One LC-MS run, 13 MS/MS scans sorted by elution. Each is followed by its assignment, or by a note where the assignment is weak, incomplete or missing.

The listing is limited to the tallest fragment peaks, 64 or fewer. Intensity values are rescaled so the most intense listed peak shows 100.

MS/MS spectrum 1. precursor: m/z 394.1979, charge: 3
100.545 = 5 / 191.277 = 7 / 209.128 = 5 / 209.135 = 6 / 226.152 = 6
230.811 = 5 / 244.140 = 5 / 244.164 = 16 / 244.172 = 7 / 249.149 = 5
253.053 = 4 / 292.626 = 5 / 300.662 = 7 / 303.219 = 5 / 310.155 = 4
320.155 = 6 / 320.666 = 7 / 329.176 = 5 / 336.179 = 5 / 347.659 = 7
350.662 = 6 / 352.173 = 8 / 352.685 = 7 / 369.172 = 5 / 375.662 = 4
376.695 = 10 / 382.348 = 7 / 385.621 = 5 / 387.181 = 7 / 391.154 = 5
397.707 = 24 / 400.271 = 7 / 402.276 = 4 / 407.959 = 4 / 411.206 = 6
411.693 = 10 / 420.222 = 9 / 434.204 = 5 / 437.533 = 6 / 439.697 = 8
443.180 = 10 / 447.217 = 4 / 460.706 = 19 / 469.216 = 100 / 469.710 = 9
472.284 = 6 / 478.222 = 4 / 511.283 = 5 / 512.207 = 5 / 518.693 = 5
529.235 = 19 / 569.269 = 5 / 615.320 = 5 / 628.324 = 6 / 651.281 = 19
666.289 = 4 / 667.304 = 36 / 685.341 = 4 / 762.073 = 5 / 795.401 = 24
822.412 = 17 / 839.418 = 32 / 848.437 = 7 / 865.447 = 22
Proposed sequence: RRGEEGHDPK (more likely than not)
Labelled peaks: y2 244.164; b8-NH3(2+) 460.706; b8(2+) 469.216; b5 628.324; b6 685.341; b7 822.412

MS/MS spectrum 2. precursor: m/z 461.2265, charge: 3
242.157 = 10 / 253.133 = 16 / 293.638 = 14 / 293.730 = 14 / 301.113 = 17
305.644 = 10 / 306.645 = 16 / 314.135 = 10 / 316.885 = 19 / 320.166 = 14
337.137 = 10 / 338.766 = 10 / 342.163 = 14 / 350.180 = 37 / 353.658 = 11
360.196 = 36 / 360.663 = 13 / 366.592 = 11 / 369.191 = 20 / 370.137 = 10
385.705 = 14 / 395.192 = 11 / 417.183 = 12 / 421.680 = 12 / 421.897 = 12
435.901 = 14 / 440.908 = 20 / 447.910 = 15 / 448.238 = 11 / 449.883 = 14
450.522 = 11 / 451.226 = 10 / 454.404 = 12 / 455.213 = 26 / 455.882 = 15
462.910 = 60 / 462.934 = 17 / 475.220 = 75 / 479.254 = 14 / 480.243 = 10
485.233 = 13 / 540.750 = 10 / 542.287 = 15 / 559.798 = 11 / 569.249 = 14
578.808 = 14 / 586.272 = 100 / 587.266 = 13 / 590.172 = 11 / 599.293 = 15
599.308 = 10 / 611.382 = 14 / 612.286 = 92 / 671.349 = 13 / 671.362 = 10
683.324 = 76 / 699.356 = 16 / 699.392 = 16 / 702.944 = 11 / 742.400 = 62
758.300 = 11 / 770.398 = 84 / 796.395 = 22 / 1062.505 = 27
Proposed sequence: YRHEIAHDGQR (almost certain)
Calculated mass: 1380.6647 Da | Precursor mass error: -5.1 ppm | Matched intensity: 55% | Backbone bonds with an ion: 6 of 10
Labelled peaks: b4(2+) 293.638; int(DGQ) 301.113; y5(2+) 306.645; b2 320.166; y6(2+) 342.163; b5(2+) 350.180; y3 360.196; b6(2+) 385.705; int(HEIA) 451.226; y4 475.220; b4-NH3 569.249; b4 586.272; y5 612.286; a5 671.362; y6 683.324; b5 699.356; a6 742.400; b6 770.398; y7 796.395; y9 1062.505

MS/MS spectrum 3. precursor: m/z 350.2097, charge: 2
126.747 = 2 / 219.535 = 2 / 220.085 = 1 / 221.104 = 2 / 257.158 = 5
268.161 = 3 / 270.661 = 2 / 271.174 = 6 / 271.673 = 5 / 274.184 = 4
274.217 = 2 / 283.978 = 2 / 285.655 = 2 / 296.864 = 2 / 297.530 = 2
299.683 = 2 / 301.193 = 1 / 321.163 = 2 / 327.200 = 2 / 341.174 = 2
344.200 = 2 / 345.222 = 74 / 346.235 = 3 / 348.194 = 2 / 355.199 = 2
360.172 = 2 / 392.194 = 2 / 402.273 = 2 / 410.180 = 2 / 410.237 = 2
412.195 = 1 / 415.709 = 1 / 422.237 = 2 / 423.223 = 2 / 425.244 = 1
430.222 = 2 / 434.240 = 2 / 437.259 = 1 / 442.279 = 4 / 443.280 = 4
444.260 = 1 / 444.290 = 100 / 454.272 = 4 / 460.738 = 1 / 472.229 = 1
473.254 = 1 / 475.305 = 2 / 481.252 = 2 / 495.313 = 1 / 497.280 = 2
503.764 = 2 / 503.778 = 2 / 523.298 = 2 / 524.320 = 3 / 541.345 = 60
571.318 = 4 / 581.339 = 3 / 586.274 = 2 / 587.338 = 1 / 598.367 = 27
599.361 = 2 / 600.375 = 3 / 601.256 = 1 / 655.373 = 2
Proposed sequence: TGPVAVR (almost certain)
Calculated mass: 698.4075 Da | Precursor mass error: -3.8 ppm | Matched intensity: 75% | Backbone bonds with an ion: 5 of 6
Labelled peaks: y2-NH3 257.158; int(PVA) 268.161; y5(2+) 271.174; y2 274.184; y6(2+) 299.683; a4 327.200; y3 345.222; b4 355.199; y4 444.290; y5-NH3 524.320; y5 541.345; y6-NH3 581.339; y6 598.367

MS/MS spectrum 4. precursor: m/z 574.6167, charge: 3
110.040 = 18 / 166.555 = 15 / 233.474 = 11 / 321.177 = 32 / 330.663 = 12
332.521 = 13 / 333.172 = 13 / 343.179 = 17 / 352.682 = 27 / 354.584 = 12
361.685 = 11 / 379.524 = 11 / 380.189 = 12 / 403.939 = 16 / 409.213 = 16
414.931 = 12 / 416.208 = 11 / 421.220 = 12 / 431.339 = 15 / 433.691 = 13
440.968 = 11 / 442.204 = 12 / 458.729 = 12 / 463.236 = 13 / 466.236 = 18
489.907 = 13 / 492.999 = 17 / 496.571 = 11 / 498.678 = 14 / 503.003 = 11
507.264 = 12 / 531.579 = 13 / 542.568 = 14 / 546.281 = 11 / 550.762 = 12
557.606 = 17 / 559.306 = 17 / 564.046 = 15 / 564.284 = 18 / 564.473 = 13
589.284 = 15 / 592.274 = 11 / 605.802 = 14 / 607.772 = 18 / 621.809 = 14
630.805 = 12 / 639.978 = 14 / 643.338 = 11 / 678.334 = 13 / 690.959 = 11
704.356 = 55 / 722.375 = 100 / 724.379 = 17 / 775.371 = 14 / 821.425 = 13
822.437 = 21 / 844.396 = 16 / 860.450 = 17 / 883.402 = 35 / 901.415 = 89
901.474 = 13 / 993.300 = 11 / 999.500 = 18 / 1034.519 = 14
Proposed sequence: SIHANFSSGVGTTAASSK (highly likely)
Calculated mass: 1720.8380 Da | Precursor mass error: -5.7 ppm | Matched intensity: 40% | Backbone bonds with an ion: 6 of 17
Labelled peaks: y3 321.177; y7(2+) 333.172; y8-H2O(2+) 352.682; y8(2+) 361.685; b4 409.213; b9-H2O(2+) 442.204; y6-H2O 546.281; y8-H2O 704.356; y8 722.375; y9 821.425; b8 844.396; y10-H2O 860.450; b9-H2O 883.402; b9 901.415; y12-H2O 1034.519

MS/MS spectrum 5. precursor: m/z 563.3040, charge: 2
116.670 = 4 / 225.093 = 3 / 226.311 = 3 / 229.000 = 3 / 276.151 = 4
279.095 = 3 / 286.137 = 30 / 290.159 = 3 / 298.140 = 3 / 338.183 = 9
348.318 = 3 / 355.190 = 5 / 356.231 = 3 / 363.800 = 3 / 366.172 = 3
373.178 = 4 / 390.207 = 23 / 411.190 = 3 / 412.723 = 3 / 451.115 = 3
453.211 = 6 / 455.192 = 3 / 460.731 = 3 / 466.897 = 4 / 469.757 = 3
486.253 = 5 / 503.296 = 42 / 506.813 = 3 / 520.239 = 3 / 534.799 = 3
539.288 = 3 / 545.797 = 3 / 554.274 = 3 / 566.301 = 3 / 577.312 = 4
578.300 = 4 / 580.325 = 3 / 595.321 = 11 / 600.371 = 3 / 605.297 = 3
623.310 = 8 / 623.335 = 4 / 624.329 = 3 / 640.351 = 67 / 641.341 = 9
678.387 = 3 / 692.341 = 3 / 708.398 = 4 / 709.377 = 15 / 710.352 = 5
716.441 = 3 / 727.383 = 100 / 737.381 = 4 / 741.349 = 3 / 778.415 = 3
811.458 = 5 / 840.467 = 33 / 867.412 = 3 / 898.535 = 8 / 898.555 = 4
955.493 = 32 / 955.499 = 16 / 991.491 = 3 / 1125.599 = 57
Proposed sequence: GLDISHISQR (almost certain)
Calculated mass: 1124.5938 Da | Precursor mass error: -0.3 ppm | Matched intensity: 74% | Backbone bonds with an ion: 7 of 9
Labelled peaks: b3 286.137; int(ISH) 338.183; y6-H2O(2+) 355.190; y3-NH3 373.178; y3 390.207; int(DISH) 453.211; b5 486.253; y4 503.296; y9(2+) 534.799; a6 595.321; b6-H2O 605.297; b6 623.310; y5-NH3 623.335; y5 640.351; y6-H2O 709.377; y6-NH3 710.352; y6 727.383; y7 840.467; y8 955.493; prec 1125.599

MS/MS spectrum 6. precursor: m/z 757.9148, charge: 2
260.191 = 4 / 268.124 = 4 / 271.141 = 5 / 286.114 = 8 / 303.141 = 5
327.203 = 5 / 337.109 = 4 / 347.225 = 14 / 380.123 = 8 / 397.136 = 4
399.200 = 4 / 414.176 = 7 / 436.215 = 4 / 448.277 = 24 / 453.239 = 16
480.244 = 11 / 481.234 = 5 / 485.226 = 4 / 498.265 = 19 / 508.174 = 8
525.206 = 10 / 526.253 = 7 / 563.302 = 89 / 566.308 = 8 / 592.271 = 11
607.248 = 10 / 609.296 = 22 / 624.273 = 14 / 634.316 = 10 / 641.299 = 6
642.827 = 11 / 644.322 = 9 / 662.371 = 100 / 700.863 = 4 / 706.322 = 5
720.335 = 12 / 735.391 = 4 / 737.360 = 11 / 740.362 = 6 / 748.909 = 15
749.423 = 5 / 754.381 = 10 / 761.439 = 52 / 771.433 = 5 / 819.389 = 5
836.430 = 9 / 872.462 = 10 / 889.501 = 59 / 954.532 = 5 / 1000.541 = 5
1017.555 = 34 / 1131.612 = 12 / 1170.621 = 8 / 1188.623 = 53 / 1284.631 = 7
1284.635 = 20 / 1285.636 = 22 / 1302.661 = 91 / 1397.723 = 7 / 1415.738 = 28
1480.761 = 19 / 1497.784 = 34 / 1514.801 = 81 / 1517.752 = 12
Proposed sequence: VLNGNQQVVDTSLK (almost certain)
Calculated mass: 1513.8100 Da | Precursor mass error: +3.3 ppm | Matched intensity: 67% | Backbone bonds with an ion: 11 of 13
Labelled peaks: int(NGN) 286.114; b3 327.203; y3 347.225; int(LNGN) 399.200; y4 448.277; b5-NH3 481.234; b5 498.265; y5 563.302; y10(2+) 566.308; b6-NH3 609.296; y12-H2O(2+) 642.827; y6 662.371; b7-NH3 737.360; prec-H2O(2+) 748.909; b7 754.381; y7 761.439; b8-NH3 836.430; y8-NH3 872.462; y8 889.501; y9-NH3 1000.541; y9 1017.555; y10 1131.612; y11-H2O 1170.621; y11 1188.623; y12-H2O 1284.635; y12-NH3 1285.636; y12 1302.661; y13-H2O 1397.723; y13 1415.738

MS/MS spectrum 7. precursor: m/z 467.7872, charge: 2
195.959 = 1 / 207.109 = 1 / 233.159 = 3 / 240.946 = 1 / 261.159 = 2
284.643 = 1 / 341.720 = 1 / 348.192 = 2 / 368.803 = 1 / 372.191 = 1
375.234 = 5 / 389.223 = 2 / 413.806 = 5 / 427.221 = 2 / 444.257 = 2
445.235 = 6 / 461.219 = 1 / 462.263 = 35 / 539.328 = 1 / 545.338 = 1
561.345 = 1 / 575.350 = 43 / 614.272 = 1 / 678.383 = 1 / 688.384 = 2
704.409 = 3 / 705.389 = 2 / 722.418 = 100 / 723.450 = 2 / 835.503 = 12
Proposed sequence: VLFLSTVR (almost certain)
Calculated mass: 933.5648 Da | Precursor mass error: -5.2 ppm | Matched intensity: 87% | Backbone bonds with an ion: 5 of 7
Labelled peaks: int(LF) 261.159; int(FLS) 348.192; y3 375.234; y4-H2O 444.257; y4-NH3 445.235; y4 462.263; y5 575.350; y6-H2O 704.409; y6-NH3 705.389; y6 722.418; y7 835.503

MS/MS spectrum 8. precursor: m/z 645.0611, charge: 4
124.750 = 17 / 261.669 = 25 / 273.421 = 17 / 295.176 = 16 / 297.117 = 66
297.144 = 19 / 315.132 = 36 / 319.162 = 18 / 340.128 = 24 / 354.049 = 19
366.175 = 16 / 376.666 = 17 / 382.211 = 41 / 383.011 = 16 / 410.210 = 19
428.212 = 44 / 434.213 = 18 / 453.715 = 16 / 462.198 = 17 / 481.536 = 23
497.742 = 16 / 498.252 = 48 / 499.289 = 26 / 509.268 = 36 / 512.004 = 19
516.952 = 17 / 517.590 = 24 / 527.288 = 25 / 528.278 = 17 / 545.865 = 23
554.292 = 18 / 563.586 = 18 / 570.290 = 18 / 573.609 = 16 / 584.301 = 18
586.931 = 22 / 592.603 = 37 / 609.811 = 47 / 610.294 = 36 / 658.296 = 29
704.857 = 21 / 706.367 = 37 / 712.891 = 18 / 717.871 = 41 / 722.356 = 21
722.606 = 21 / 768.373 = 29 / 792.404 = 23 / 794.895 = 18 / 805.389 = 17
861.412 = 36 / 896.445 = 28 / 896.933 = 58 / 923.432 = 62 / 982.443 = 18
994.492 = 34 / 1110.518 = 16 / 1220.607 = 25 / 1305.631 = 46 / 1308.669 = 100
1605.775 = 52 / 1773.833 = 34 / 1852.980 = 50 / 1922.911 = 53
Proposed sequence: ENALVQMADGNQAQLAMSHLNGHK (highly likely)
Calculated mass: 2576.2224 Da | Precursor mass error: -2.7 ppm | Matched intensity: 36% | Backbone bonds with an ion: 10 of 23
Labelled peaks: b3-H2O 297.117; b3 315.132; b4-H2O 410.210; b4 428.212; y8-NH3(2+) 453.715; y9(2+) 497.742; a5 499.289; b5-H2O 509.268; b5 527.288; y10(2+) 554.292; y11-NH3(2+) 609.811; y13(2+) 717.871; b7-H2O 768.373; y7 792.404; y15-NH3(2+) 794.895; y17(2+) 896.445; y9 994.492; b21-NH3(2+) 1110.518; y15 1605.775; y17-H2O 1773.833; y18 1922.911

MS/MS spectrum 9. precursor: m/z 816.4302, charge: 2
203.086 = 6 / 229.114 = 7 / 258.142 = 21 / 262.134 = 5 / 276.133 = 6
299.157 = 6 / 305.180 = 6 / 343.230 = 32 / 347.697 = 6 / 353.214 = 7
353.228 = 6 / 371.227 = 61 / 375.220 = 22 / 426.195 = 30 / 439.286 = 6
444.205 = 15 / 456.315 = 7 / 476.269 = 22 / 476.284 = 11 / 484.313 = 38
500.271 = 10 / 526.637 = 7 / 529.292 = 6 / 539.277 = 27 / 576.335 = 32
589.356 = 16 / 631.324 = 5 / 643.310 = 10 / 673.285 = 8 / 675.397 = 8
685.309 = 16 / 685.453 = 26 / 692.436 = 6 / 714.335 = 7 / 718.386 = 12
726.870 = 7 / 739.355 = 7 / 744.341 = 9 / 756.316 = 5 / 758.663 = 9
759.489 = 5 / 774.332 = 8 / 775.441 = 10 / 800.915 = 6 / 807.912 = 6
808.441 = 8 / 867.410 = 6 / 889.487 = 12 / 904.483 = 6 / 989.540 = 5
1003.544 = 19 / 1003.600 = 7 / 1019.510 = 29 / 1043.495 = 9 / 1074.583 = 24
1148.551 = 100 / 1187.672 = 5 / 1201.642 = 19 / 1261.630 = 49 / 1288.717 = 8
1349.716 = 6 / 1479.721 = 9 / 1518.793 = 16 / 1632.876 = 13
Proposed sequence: LSGLIEDEWITIDK (almost certain)
Calculated mass: 1630.8454 Da | Precursor mass error: +0.3 ppm | Matched intensity: 45% | Backbone bonds with an ion: 10 of 13
Labelled peaks: b3 258.142; b4-H2O 353.214; b4 371.227; y3 375.220; a5 456.315; y4 476.269; b5 484.313; y5 589.356; y10(2+) 631.324; y6 775.441; prec-NH3(2+) 807.912; y7 904.483; y8 1019.510; b9 1043.495; y9 1148.551; y10 1261.630; y13 1518.793

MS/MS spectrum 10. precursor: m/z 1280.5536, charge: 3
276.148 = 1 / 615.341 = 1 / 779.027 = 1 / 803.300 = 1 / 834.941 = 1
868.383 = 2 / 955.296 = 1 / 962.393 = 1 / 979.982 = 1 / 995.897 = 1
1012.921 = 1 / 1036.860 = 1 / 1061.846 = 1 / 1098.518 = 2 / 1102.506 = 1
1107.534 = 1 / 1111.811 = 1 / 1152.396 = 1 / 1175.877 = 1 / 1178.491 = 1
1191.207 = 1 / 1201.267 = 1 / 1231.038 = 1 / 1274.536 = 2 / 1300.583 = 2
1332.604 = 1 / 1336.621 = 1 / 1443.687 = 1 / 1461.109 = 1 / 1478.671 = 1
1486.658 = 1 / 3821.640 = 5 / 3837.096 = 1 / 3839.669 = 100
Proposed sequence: FHIPQVAEFYGATEC[+57.0215]NC[+57.0215]SLGNFDSQVGAC[+57.0215]GFNSR (about even)
Labelled peaks: y8 868.383; b17(2+) 1012.921; prec-H2O(3+) 1274.536; b13-H2O 1443.687; b26(2+) 1486.658; prec 3839.669

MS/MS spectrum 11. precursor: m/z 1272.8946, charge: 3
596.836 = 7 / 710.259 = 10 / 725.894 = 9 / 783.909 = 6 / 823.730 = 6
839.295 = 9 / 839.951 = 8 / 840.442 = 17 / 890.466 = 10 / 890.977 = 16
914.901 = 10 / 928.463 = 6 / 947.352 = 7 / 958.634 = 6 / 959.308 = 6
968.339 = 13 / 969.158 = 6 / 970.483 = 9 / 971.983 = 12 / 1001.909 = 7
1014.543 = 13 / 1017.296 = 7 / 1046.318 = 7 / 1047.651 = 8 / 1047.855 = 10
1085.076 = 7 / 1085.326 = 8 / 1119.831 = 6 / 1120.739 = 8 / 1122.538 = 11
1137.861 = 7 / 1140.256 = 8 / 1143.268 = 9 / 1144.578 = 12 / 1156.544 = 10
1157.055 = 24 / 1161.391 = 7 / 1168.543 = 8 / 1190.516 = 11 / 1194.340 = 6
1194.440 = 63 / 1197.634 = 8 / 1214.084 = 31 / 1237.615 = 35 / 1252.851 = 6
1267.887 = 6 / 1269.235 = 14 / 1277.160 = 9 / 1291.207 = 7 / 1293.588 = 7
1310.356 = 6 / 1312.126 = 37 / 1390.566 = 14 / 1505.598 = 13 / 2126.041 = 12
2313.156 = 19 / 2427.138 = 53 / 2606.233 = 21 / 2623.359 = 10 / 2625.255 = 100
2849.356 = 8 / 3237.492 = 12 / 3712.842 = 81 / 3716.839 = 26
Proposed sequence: APPPVFYNKPPEIDITC[+57.0215]WDADPVPEEEEGFEGGD (highly likely)
Calculated mass: 3815.6825 Da | Precursor mass error: -5.4 ppm | Matched intensity: 38% | Backbone bonds with an ion: 12 of 33
Labelled peaks: y7 710.259; b13(2+) 725.894; y8 839.295; b15(2+) 839.951; b16(2+) 890.466; y9 968.339; b17(2+) 970.483; b9 1014.543; b20(2+) 1156.544; b20(2+) 13C 1157.055; y11 1194.440; b21(2+) 1214.084; b23(2+) 1312.126; y13 1390.566; y14 1505.598; b18 2126.041; b21 2427.138; b23-NH3 2606.233; b25 2849.356

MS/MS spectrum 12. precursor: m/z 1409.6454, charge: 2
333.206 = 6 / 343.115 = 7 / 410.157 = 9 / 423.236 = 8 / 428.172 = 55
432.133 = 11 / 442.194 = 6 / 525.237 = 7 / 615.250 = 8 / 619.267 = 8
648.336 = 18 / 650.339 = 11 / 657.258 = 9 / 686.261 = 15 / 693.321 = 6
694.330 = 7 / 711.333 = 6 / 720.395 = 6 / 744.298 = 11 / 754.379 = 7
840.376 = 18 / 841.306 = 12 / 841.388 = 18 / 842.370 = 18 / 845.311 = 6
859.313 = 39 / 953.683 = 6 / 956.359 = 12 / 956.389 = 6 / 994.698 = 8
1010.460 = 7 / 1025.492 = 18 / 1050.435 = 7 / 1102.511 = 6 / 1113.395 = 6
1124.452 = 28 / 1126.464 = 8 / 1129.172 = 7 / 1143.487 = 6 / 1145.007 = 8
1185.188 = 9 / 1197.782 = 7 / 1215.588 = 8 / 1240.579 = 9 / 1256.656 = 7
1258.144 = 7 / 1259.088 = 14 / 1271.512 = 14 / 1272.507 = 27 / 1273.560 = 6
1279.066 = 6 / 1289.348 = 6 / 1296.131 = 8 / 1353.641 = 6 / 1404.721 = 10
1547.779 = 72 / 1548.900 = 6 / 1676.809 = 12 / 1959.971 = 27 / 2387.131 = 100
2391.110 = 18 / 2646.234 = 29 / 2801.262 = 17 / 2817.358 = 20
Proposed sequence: [+42.0106]-MEEPQSDPSVEPPLSQETFSDLWK (highly likely)
Calculated mass: 2817.2691 Da | Precursor mass error: +2.5 ppm | Matched intensity: 42% | Backbone bonds with an ion: 10 of 23
Labelled peaks: int(EPQS) 442.194; y5 648.336; b5 657.258; b6 744.298; b7-H2O 841.306; b7 859.313; b8 956.359; y8 1025.492; b10-H2O 1124.452; y10 1240.579; b11 1271.512; y13 1547.779; y14 1676.809; y17 1959.971; y21 2387.131

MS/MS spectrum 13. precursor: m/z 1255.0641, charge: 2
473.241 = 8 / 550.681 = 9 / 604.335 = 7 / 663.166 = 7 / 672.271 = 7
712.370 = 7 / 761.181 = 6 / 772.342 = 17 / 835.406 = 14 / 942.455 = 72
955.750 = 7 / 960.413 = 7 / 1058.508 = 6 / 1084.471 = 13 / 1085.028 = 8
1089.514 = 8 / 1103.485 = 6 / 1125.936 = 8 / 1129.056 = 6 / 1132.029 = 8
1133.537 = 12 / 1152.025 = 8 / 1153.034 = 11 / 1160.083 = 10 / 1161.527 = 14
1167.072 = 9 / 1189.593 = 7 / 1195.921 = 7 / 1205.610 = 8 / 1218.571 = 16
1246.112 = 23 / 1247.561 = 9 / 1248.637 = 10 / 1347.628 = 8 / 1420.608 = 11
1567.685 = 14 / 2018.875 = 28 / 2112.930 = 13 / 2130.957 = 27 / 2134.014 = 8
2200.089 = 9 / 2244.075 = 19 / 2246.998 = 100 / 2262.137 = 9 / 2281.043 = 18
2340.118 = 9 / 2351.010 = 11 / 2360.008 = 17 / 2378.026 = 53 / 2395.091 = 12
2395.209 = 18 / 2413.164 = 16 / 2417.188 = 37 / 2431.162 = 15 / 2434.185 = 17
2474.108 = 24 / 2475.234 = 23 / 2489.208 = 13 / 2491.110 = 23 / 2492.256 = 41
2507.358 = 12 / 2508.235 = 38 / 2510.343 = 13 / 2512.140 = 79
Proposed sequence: DKPSGDTAAVFEEGGDVDDLLDMI (highly likely)
Calculated mass: 2508.1214 Da | Precursor mass error: -3.1 ppm | Matched intensity: 32% | Backbone bonds with an ion: 8 of 23
Labelled peaks: y4-H2O 473.241; y5 604.335; b8 772.342; b10 942.455; b11 1089.514; b12 1218.571; y13 1420.608; y14 1567.685; b20 2018.875; b22 2246.998; b23-H2O 2360.008; b23 2378.026

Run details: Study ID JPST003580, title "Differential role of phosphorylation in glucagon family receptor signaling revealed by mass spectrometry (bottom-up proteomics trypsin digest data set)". This one is from Homo sapiens. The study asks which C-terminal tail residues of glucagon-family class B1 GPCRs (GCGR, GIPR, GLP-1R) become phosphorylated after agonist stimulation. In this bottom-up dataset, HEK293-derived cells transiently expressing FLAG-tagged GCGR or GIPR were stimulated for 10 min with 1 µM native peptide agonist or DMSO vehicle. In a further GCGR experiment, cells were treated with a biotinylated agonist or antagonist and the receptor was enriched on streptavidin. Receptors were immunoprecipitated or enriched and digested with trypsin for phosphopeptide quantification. Experimental condition: strain: FreeStyle 293-F; material: cells; treatment: biotinylated GCGR agonist; dose: 1 µM; time: 10 min. Proteolytic enzyme: trypsin.